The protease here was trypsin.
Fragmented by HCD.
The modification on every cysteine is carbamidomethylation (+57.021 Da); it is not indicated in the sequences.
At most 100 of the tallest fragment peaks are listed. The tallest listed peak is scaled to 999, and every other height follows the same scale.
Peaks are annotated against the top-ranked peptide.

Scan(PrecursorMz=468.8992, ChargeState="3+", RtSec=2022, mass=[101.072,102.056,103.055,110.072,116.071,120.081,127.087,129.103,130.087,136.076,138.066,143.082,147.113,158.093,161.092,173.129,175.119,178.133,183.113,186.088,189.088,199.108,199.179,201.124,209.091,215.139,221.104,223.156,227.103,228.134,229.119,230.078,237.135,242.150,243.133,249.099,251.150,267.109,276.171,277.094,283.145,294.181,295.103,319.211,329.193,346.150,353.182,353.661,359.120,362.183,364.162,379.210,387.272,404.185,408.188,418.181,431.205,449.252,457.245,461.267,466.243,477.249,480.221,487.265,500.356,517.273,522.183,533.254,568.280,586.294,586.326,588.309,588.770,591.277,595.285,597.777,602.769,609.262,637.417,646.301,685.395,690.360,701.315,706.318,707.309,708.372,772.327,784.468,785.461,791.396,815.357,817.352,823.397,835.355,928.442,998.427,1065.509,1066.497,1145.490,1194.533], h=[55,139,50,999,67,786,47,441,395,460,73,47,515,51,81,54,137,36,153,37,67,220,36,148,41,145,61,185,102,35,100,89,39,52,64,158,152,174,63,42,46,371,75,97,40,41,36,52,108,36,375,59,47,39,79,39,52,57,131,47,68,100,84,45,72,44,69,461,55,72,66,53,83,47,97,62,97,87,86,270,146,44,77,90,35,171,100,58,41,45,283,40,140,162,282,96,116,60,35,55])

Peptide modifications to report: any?
No, nothing to report.

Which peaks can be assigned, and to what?
| m/z | ion |
|---|---|
| 147.113 | y1 |
| 294.181 | y2 |
| 457.245 | y3 |
| 701.315 | y5 |
| 815.357 | y6 |
| 928.442 | y7 |
| 1065.509 | y8 |
| 533.254 | y8++ |
| 1194.533 | y9 |
| 597.777 | y9++ |
| 646.301 | y10++ |
| 431.205 | y10+++ |
| 477.249 | b4 |
| 129.103 | y1-H2O |
| 130.087 | y1-NH3 |
| 276.171 | y2-H2O |
| 568.280 | y4-H2O |
| 588.770 | y9-H2O++ |
| 449.252 | a4 |
| 199.108 | internal PE-CO |
| 209.091 | internal PE-H2O |
| 223.156 | internal HI-CO |
| 227.103 | internal PE |
| 228.134 | internal IN |
| 230.078 | internal ND |
| 249.099 | internal EH-H2O |
| 251.150 | internal HI |
| 267.109 | internal EH |
| 346.150 | internal PEH-H2O |
| 359.120 | internal NDE |
| 364.162 | internal PEH |
| 480.221 | internal HIND |
| 522.183 | internal NDEY |
| 706.318 | internal PEHIND |
| 102.056 | imm E |
| 110.072 | imm H |
| 120.081 | imm F |
| 136.076 | imm Y |

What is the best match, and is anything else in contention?
IPEHINDEYFK, probability 99%